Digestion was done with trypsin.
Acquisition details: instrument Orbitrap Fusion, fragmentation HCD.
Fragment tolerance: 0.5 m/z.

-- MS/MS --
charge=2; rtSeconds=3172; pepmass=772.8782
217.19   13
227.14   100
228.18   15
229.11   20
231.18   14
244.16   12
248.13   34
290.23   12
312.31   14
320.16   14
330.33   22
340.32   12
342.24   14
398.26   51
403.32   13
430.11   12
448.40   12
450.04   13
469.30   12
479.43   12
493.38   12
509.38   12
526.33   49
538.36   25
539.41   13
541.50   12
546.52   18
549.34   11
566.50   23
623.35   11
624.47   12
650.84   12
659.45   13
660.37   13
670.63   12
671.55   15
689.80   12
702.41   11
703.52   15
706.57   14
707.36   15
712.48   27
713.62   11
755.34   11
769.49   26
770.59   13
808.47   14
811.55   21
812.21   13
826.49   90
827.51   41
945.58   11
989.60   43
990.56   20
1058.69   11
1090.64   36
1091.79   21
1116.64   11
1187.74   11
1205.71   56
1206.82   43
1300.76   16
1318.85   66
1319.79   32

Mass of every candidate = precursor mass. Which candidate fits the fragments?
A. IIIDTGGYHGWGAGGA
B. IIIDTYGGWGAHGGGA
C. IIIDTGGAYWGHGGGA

B

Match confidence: secure
Assigned peaks:
mz,ion
340.32,b3
398.26,y5
469.30,y6
526.33,y7
712.48,y8
713.62,y8 iso1
769.49,y9
770.59,y9 iso1
826.49,y10
827.51,y10 iso1
989.60,y11
990.56,y11 iso1
1058.69,b10-H2O
1090.64,y12
1091.79,y12 iso1
1205.71,y13
1206.82,y13 iso1
1300.76,y14-H2O
1318.85,y14
1319.79,y14 iso1